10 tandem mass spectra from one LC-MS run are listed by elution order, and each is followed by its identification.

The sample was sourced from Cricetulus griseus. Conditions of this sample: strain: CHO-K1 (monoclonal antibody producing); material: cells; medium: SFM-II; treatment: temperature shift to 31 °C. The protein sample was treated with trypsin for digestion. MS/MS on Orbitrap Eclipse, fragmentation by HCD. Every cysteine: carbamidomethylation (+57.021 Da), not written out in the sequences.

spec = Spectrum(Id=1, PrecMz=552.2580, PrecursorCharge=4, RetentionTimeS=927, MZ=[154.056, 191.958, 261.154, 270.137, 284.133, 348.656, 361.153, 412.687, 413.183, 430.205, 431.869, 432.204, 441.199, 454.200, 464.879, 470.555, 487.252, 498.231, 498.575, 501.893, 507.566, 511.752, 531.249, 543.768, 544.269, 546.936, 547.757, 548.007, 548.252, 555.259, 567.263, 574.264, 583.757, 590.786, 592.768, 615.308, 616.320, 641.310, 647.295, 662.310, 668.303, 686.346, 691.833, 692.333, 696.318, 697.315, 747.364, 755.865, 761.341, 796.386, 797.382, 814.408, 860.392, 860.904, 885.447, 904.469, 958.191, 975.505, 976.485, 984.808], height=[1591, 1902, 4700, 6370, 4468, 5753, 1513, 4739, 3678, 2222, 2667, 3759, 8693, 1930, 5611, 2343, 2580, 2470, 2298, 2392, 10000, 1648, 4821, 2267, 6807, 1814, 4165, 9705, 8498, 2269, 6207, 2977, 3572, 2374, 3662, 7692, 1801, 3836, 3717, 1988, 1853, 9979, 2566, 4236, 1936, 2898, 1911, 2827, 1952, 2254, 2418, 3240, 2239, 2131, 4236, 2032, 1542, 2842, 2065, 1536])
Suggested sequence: RSEGHEQTTTGHAQAAGPEGGK
Conf.: 0.99
Calculated monoisotopic mass: 2205.0159 Da | Backbone bonds with an ion: 15 of 21
Peaks accounted for: y3+ 261.154, b5++ 284.133, b6++ 348.656, b7++ 412.687, b4-NH3+ 413.183, b4+ 430.205, b12+++ 441.199, b8-H2O++ 454.200, b13+++ 464.879, y5+ 487.252, b14+++ 507.566, y11++ 511.752, b15+++ 531.249, y6+ 544.269, parent-H2O++++ 547.757, parent-NH3++++ 548.007, b10-H2O++ 555.259, b5+ 567.263, b11-H2O++ 583.757, y13++ 590.786, b11++ 592.768, y7+ 615.308, y14++ 641.310, b20+++ 668.303, y8+ 686.346, y15++ 691.833, y15++ isotope 692.333, y16-NH3++ 747.364, y16++ 755.865, y9-H2O+ 796.386, y9-NH3+ 797.382, y9+ 814.408, b17++ 860.392, y10+ 885.447

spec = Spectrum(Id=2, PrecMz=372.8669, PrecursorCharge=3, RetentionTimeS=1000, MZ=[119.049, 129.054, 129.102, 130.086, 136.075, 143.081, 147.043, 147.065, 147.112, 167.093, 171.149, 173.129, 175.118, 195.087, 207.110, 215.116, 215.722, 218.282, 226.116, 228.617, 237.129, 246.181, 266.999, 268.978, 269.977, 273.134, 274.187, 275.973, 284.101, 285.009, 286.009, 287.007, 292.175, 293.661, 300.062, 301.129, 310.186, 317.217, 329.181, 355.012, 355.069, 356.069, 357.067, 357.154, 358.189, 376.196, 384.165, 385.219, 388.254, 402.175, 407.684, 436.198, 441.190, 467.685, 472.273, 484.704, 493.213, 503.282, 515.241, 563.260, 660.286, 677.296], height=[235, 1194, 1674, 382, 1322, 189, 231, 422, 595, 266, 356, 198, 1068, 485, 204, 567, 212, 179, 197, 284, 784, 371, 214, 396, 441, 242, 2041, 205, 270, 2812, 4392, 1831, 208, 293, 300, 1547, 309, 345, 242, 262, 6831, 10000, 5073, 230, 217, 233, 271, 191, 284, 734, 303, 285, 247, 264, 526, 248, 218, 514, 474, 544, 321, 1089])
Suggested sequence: AAKEDVDAAVK
Conf.: 0.90
Calculated monoisotopic mass: 1115.5823 Da | Backbone bonds with an ion: 7 of 10
Peaks accounted for: y1-H2O+ 129.102, y1-NH3+ 130.086, b2+ 143.081, y1+ 147.112, y2+ 246.181, y3+ 317.217, y4+ 388.254, y5+ 503.282, b5+ 515.241

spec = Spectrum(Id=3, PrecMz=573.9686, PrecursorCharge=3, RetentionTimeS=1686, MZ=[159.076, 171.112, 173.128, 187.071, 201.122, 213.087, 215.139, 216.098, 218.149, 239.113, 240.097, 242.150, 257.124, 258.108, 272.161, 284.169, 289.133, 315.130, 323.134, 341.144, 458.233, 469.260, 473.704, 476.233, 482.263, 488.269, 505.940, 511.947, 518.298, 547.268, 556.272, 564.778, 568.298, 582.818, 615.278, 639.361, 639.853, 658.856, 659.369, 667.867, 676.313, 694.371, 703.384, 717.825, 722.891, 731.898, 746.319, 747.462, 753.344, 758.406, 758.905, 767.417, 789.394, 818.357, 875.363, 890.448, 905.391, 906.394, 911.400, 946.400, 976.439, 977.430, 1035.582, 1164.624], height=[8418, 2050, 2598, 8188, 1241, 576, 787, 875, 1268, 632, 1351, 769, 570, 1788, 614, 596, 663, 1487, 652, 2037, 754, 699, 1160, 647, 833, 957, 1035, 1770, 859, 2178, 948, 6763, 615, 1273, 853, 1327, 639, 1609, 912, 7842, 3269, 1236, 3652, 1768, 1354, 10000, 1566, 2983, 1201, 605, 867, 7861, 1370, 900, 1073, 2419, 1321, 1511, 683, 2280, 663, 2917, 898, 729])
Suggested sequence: DAAGAGLECKPRPLHK
Conf.: 0.99
Calculated monoisotopic mass: 1718.8886 Da | Backbone bonds with an ion: 9 of 15
Peaks accounted for: a2+ 159.076, int GL 171.112, b2+ 187.071, b3-H2O+ 240.097, int AGL 242.150, int AGAG 257.124, b3+ 258.108, y2+ 284.169, int CK 289.133, b4+ 315.130, y13+++ 488.269, y14+++ 511.947, y8++ 518.298, b7+ 556.272, parent-NH3+++ 568.298, y9++ 582.818, y10++ 639.361, y11-H2O++ 658.856, y11++ 667.867, y12++ 703.384, y13-H2O++ 722.891, y13++ 731.898, y6+ 747.462, y14-H2O++ 758.406, y14-NH3++ 758.905, y14++ 767.417, y8+ 1035.582, y9+ 1164.624

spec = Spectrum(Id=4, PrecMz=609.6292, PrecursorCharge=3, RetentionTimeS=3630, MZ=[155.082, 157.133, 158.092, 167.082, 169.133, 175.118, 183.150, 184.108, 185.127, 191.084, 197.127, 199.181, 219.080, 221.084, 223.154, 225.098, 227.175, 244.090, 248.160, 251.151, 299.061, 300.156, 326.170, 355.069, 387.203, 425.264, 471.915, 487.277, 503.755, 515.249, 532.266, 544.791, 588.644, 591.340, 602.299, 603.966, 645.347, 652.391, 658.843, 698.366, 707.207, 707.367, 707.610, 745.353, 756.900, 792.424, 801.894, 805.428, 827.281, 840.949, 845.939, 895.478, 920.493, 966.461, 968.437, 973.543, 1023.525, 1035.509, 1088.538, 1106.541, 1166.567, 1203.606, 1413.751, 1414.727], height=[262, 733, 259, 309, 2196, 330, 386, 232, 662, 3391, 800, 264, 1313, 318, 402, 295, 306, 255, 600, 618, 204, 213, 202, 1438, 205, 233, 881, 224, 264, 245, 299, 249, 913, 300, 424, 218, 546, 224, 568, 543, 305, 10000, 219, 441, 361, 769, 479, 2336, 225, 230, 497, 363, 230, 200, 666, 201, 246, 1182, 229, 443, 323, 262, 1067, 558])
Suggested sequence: QMENSTLQNEVQHLR
Conf.: 0.90
Calculated monoisotopic mass: 1825.8741 Da | Backbone bonds with an ion: 5 of 14
Peaks accounted for: y1-NH3+ 158.092, y1+ 175.118, y3+ 425.264, y8-NH3++ 503.755, parent-NH3+++ 603.966, y5+ 652.391, y7+ 895.478, y8+ 1023.525

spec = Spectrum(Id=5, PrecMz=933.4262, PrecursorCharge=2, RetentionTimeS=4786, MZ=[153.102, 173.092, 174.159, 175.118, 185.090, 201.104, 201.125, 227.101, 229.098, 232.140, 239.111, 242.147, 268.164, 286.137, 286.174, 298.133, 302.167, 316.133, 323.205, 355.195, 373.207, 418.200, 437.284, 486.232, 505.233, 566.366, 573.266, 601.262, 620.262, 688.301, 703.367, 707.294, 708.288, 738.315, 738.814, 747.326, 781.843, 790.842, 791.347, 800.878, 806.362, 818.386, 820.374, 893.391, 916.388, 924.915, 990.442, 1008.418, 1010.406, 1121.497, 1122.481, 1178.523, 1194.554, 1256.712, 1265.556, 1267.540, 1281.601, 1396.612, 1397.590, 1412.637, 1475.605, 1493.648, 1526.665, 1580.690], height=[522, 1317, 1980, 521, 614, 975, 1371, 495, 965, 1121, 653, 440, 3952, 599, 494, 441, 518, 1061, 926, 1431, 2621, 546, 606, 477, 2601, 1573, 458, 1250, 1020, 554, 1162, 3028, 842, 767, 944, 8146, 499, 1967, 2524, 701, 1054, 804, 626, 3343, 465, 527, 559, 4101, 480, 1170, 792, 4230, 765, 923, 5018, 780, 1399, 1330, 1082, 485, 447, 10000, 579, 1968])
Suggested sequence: ATLSPMSGLDSVSDSGEGR
Conf.: 0.99
Calculated monoisotopic mass: 1864.8473 Da | Backbone bonds with an ion: 16 of 18
Peaks accounted for: b2+ 173.092, y1+ 175.118, int SP 185.090, int PM-CO 201.104, int PM 229.098, y2+ 232.140, b3-H2O+ 268.164, int GLD 286.137, b3+ 286.174, int TLS 302.167, int SPM 316.133, b4-H2O+ 355.195, b4+ 373.207, y4+ 418.200, y5+ 505.233, int PMSGLD 601.262, y6+ 620.262, y7+ 707.294, y15-H2O++ 738.315, y15-NH3++ 738.814, y15++ 747.326, y16-H2O++ 781.843, y16++ 790.842, y16++ isotope 791.347, y8+ 806.362, y9+ 893.391, parent-NH3++ 924.915, y10+ 1008.418, y11+ 1121.497, y12+ 1178.523, y13+ 1265.556, y14+ 1396.612, y15+ 1493.648, y16+ 1580.690

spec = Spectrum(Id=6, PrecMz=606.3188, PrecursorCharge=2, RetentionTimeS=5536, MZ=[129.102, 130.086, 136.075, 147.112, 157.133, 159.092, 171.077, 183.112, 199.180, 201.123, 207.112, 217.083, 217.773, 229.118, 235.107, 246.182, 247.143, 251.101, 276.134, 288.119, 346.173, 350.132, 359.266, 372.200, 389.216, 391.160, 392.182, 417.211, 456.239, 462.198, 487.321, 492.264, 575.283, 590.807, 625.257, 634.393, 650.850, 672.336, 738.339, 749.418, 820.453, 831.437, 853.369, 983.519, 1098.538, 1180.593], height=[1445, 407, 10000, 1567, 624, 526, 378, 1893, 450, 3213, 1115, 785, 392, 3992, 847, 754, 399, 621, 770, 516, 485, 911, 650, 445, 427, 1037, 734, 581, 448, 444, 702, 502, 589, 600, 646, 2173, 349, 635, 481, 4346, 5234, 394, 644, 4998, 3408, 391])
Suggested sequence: LDYADFQIVK
Conf.: 0.99
Calculated monoisotopic mass: 1210.6234 Da | Backbone bonds with an ion: 9 of 9
Peaks accounted for: y1-H2O+ 129.102, y1-NH3+ 130.086, imm(Y) 136.075, y1+ 147.112, a2+ 201.123, int YA-CO 207.112, b2+ 229.118, int YA 235.107, y2+ 246.182, int FQ 276.134, int DYA 350.132, y3+ 359.266, int FQI 389.216, int DFQ 391.160, b3+ 392.182, int ADFQ 462.198, y4+ 487.321, y8++ 492.264, y5+ 634.393, y6+ 749.418, y7+ 820.453, b7+ 853.369, y8+ 983.519, y9+ 1098.538

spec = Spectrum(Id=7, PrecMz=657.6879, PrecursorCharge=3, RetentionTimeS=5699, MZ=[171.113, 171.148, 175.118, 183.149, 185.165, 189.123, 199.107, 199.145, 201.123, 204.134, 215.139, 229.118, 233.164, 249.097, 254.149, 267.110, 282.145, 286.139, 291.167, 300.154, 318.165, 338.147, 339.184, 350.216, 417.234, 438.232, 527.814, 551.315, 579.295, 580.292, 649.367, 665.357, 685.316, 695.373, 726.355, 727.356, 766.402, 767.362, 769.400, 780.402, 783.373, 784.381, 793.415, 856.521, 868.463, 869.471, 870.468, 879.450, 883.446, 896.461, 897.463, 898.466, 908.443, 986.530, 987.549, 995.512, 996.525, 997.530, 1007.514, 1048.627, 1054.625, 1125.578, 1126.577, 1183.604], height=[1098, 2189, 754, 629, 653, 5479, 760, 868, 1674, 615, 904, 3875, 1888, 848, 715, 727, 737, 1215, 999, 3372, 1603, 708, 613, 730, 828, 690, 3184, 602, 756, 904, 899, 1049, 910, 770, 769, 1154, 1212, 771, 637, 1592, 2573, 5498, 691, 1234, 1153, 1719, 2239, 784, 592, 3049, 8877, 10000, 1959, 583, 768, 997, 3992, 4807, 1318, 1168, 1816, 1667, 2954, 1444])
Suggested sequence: VVPINTPTAAVDQNLFSGK
Conf.: 0.90
Calculated monoisotopic mass: 1970.0473 Da | Backbone bonds with an ion: 9 of 18
Peaks accounted for: a2+ 171.148, b2+ 199.145, y2+ 204.134, y3+ 291.167, y4+ 438.232, y5+ 551.315, y6+ 665.357, y7+ 793.415, y8+ 908.443, y9+ 1007.514

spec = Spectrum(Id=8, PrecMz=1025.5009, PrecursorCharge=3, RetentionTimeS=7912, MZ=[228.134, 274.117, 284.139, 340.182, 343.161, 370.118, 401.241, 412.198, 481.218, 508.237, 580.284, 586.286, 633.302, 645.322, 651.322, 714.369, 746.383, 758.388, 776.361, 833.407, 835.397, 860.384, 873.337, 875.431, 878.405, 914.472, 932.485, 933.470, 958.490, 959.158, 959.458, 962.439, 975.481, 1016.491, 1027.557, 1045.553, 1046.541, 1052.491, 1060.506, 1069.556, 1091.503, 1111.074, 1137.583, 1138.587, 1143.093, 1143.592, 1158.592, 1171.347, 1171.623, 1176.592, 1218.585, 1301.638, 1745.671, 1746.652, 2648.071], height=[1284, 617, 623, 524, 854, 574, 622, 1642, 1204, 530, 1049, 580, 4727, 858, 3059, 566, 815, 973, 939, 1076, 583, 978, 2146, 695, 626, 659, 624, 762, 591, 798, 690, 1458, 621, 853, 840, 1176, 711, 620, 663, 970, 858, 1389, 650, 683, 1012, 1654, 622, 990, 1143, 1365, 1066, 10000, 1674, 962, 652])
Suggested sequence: TVISPGFTEIMPWQSVPLEESLPTCQK
Conf.: 0.90
Calculated monoisotopic mass: 3073.5140 Da | Backbone bonds with an ion: 8 of 26
Peaks accounted for: int PW 284.139, b4+ 401.241, int PWQ 412.198, y5+ 633.302, int PGFTEI 645.322, y11++ 651.322, y6+ 746.383, y7+ 833.407, b10+ 1045.553, y9+ 1091.503, b11-H2O+ 1158.592, b11+ 1176.592, y11+ 1301.638

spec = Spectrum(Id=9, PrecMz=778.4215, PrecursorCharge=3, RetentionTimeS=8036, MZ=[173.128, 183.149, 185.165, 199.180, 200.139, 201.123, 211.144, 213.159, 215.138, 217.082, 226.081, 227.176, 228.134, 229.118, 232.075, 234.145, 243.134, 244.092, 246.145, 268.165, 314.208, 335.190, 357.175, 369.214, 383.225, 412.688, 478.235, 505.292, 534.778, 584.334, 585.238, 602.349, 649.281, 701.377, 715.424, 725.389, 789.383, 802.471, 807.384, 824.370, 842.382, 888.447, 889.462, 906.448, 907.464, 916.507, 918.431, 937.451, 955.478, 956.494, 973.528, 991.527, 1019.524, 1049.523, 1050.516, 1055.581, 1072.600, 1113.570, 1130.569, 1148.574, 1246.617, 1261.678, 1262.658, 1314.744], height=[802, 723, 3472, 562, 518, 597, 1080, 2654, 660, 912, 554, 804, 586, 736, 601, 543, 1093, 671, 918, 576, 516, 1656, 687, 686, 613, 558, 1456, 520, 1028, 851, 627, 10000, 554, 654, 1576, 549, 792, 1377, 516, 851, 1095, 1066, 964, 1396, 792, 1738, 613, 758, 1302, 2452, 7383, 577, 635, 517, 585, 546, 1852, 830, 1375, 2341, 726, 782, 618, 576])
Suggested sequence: VLTSVDQYLELVGNSLPGITSK
Conf.: 0.99
Calculated monoisotopic mass: 2332.2526 Da | Backbone bonds with an ion: 14 of 21
Peaks accounted for: int SL-CO 173.128, int LP-CO 183.149, a2+ 185.165, int SL 201.123, int LP 211.144, b2+ 213.159, int LT 215.138, y2+ 234.145, int LE 243.134, int DQ 244.092, int LPG 268.165, b3+ 314.208, y3+ 335.190, int PGIT 369.214, b4-H2O+ 383.225, y5+ 505.292, y6-H2O+ 584.334, y6+ 602.349, y7+ 715.424, b7-H2O+ 725.389, y8+ 802.471, b8-H2O+ 888.447, b8+ 906.448, y9+ 916.507, y10-NH3+ 956.494, y10+ 973.528, b9+ 1019.524, y11-NH3+ 1055.581, y11+ 1072.600, b10-H2O+ 1130.569, b10+ 1148.574, b11+ 1261.678, y13+ 1314.744

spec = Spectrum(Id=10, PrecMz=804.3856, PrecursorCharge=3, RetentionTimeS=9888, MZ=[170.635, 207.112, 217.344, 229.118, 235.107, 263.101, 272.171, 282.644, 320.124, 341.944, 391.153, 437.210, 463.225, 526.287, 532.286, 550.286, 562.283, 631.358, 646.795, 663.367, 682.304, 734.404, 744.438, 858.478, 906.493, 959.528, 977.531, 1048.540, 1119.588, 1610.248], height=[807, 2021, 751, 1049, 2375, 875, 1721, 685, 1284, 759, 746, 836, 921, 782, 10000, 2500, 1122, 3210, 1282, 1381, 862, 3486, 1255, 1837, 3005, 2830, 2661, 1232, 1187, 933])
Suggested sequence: SFVEVNEEGTEAAAATAAIIMMR
Conf.: 0.90
Calculated monoisotopic mass: 2410.1508 Da | Backbone bonds with an ion: 9 of 22
Peaks accounted for: a2+ 207.112, int VE 229.118, b2+ 235.107, b4+ 463.225, y4+ 550.286, b5+ 562.283, y5+ 663.367, y6+ 734.404, y8+ 906.493, y9-H2O+ 959.528, y9+ 977.531, y11+ 1119.588